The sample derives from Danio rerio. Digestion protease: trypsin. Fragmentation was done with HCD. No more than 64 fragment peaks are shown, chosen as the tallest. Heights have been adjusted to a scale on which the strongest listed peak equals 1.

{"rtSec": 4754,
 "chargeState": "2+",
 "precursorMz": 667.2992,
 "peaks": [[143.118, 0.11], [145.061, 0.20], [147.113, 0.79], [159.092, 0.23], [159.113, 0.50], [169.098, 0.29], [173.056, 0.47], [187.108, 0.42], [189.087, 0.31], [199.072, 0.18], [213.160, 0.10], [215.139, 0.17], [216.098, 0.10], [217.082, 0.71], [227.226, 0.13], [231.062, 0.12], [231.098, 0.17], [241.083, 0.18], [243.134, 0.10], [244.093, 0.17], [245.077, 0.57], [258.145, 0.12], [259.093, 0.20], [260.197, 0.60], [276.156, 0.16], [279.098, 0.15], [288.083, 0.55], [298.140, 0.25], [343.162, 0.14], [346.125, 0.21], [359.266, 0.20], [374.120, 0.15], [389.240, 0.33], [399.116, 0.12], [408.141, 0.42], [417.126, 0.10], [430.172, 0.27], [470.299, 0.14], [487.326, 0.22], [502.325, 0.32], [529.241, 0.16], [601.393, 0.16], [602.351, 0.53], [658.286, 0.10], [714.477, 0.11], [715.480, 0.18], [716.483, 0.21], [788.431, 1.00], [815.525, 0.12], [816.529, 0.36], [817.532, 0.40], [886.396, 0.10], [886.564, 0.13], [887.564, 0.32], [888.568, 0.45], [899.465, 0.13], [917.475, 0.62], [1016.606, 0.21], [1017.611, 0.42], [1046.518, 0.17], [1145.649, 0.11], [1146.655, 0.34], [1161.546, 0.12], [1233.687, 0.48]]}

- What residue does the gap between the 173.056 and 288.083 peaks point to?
  For a gap of 115.027, the match is aspartate (D), with residue mass 115.027.

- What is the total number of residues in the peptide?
  Residue count: 11.

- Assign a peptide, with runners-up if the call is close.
  1. GDDEEWDQVLK	99%

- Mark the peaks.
  y1+ (147.11); y2+ (260.20); y3+ (359.27); y4+ (487.33); y5+ (602.35); y6+ (788.43); y7+ (917.48); y8+ (1046.52); y9+ (1161.55); b2+ (173.06); b3+ (288.08); b4+ (417.13); y4-NH3+ (470.30); y7-H2O+ (899.47); b4-H2O+ (399.12); a2+ (145.06); internal DQV (343.16); internal DEE (374.12); internal WDQ (430.17); internal WDQV (529.24); immonium W (159.09)
Likely also present: VSEEATLVLLEK (2+), giving b2+ (187.11); y2+ (276.16); y3+ (389.24); y4+ (502.33); y5+ (601.39); y6+ (714.48); y7+ (815.53); y8+ (886.56)